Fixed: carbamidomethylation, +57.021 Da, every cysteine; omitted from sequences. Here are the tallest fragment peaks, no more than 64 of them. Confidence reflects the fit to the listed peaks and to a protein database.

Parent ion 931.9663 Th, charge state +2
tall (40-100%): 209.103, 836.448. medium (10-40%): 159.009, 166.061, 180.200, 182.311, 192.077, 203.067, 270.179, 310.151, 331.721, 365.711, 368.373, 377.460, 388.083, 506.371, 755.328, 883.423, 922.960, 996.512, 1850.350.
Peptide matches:
1) AHTSNKDIIKKAGYSDD (confidence 90%)
Precursor error: +0.6 ppm
Explained intensity: 44%
Bond coverage: 5 of 16
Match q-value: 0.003
Protein: Protein disulfide-isomerase (pdi-3, G5ED07)
Location: 179-195
Protein's organism: Caenorhabditis elegans
Observed mass: 1861.918 Da
Cleavage: one end was not made by the enzyme
What each peak is: 755.328 (y7), 883.423 (y8), 996.512 (y9), 209.103 (b2), 310.151 (b3), 922.960 (parent-H2O 2+), 203.067 (SD internal)

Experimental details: Organism: Caenorhabditis elegans. Sample details: strain: syp-4::ha(ie29); gfp::cosa-1(meIs8); genotype: HA-tagged SYP-4, GFP-tagged COSA-1; material: meiotic nuclei from germline; time: young adult (48 hours after L1); medium: peptone-enriched nematode growth medium with E. coli OP50; treatment: bait: anti-HA antibody (SYP-4::HA); extract: anti-HA immunoprecipitation, in-gel digestion. Protein cleavage by chymotrypsin.